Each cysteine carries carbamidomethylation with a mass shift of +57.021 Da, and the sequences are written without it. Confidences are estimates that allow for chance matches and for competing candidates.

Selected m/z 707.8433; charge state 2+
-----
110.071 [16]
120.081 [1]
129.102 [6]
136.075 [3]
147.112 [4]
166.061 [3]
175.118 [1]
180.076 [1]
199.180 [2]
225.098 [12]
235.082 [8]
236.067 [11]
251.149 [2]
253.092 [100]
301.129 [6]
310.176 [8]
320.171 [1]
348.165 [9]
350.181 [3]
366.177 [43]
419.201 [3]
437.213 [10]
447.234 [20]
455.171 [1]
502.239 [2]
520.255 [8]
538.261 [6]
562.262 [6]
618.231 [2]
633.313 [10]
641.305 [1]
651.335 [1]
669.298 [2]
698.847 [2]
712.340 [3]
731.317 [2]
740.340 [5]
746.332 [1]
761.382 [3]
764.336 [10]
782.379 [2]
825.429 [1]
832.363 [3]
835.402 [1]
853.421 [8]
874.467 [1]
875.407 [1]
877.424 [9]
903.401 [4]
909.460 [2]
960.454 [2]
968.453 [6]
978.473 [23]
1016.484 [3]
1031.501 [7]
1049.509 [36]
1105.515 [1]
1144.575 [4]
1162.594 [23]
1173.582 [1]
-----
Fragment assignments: 147.112 is y1 +K, 310.176 is y2 +Y, 447.234 is y3 +H, 562.262 is y4 +D, 764.336 is y6 +MA, 877.424 is y7 +I, 978.473 is y8 +T, 1049.509 is y9 +A, 1162.594 is y10 +L, 253.092 is b2 +DH, 366.177 is b3 +L, 437.213 is b4 +A, 538.261 is b5 +T, 651.335 is b6 +I, 782.379 is b7 +M, 853.421 is b8 +A, 968.453 is b9 +D, 1105.515 is b10 +H, 129.102 is y1-18, 746.332 is y6-18, 960.454 is y8-18, 1031.501 is y9-18, 1144.575 is y10-18, 235.082 is b2-18, 348.165 is b3-18, 419.201 is b4-18, 520.255 is b5-18, 835.402 is b8-18, 225.098 is a2, 825.429 is a8, 698.847 is precursor-18^2, 251.149 is internal-HL, 301.129 is internal-HY, 455.171 is internal-MADH, 110.071 is imm H, 136.075 is imm Y
Likeliest peptide: DHLATIMADHYK (0.99)
Formula: C62H95N17O19S
Matched intensity: 86%
Backbone bonds with an ion: 10 of 11
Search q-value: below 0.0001
Source protein: Translation initiation factor eIF2B subunit beta (SMACR_05527, A0A8S8ZTR9)
Protein positions: 391-402
Observed mass: 1413.672 Da
Stretches of unproven order: D1-H2

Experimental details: Organism: Sordaria macrospora. Recorded for this sample: strain: R19027 (wild type); genotype: wild type; genome: PRJNA391581; material: mycelium; time: 7 days; medium: BMM liquid medium; method: trypsin digestion, pH 8. Digestion: trypsin.